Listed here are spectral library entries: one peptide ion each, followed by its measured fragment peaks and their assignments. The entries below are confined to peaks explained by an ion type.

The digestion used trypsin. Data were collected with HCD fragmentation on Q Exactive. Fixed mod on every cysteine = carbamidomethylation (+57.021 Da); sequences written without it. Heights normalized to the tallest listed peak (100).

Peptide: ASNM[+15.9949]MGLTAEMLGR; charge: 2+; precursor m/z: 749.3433
<pre>
143.1176=8 [GL-CO internal]
158.0923=10 [y1-NH3]
159.0758=7 [b2]
171.1124=6 [GL internal]
175.1182=25 [y1]
184.0713=5 [SN-H2O internal]
202.0814=9 [SN internal]
215.1133=7 [y2-NH3]
232.1395=32 [y2]
245.1266=8 [a3]
255.1086=8 [b3-H2O]
262.0854=27 [NM[+15.9949] internal]
273.1185=30 [b3]
279.0818=8 [M[+15.9949]M internal]
345.2243=12 [y3]
349.1161=10 [SNM[+15.9949] internal]
356.1551=5 [b4-CH4SO]
402.1419=7 [b4-H2O]
420.1510=16 [b4]
476.2633=27 [y4]
605.3064=20 [y5]
676.3429=36 [y6]
717.3461=6 [parent-CH4SO 2+]
717.8436=6 [parent-CH4SO 2+ iso1]
777.3888=78 [y7]
890.4747=28 [y8]
947.4932=100 [y9]
1078.5344=38 [y10]
</pre>
Certainty: high, 99%

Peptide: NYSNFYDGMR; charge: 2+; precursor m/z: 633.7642
<pre>
120.0805=18 [F immonium]
136.0752=100 [Y immonium]
158.0912=8 [y1-NH3]
175.1190=19 [y1]
202.0814=7 [SN internal]
250.1177=98 [a2]
261.0859=19 [b2-NH3]
278.1123=24 [b2]
347.1334=6 [b3-H2O]
349.1506=3 [SNF internal]
363.1789=60 [y3]
365.1447=4 [b3]
461.1794=5 [b4-H2O]
478.2071=11 [y4]
641.2684=18 [y5]
788.3367=17 [y6]
902.3738=18 [y7]
972.3770=7 [y8-NH3]
989.4103=49 [y8]
</pre>
Certainty: high, 99%

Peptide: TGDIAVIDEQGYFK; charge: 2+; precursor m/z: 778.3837
<pre>
120.0805=15 [F immonium]
129.1019=23 [y1-H2O]
130.0857=11 [y1-NH3]
131.0812=5 [a2]
136.0752=12 [Y immonium]
147.1123=19 [y1]
157.1334=5 [IA-CO internal]
159.0757=15 [b2]
185.1274=9 [IA internal]
201.1227=31 [DI-CO internal]
229.1173=8 [DI internal]
256.0923=5 [b3-H2O]
274.1022=100 [b3]
284.1958=4 [IAV internal]
294.1811=12 [y2]
300.1545=5 [DIA internal]
357.1758=5 [GDIA internal]
359.1911=14 [a4]
387.1854=6 [b4]
430.2276=6 [a5]
440.2143=12 [b5-H2O]
457.2418=7 [y3]
458.2232=14 [b5]
514.2634=11 [y4]
557.2894=6 [b6]
625.2960=6 [y5-NH3]
642.3218=5 [y5]
771.3633=12 [y6]
886.3898=14 [y7]
999.4715=25 [y8]
1098.5359=17 [y9]
1169.5800=18 [y10]
</pre>
Certainty: high, 99%